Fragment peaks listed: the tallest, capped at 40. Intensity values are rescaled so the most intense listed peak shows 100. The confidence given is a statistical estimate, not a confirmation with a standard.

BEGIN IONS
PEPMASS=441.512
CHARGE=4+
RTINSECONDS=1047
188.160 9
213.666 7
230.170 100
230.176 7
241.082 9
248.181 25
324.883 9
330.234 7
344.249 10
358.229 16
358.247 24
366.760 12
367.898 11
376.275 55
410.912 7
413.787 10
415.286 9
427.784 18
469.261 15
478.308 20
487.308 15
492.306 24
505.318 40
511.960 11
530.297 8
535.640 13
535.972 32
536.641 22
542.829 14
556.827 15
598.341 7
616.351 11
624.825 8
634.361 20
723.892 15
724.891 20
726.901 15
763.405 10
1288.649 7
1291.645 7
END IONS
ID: [+229.1629]-QK[+229.1629]REEEEK[+229.1629], 0.75; alternatively [+229.1629]-K[+229.1629]RQEEEEK[+229.1629], 0.25
Annotated peaks, assuming the first:
230.170 whole tag
330.234 a1
358.229 b1
358.247 b2^2
376.275 y1
427.784 b3-NH3^2
487.308 y2-H2O
492.306 b4-NH3^2
505.318 y2
556.827 b5-NH3^2
616.351 y3-H2O
634.361 y3
763.405 y4

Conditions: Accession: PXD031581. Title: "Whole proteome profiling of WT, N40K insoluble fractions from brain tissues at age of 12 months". The sample analysed here came from Mus musculus. Sample details: run type: fraction series; material: hippocampus; time: 12 months of age; extract: RIPA-insoluble fraction (8 M urea, 2% SDS); tmt mix: wild type and N40K transgenic; fraction: 35. Proteins were digested with trypsin. Data were collected with HCD fragmentation on Q Exactive HF.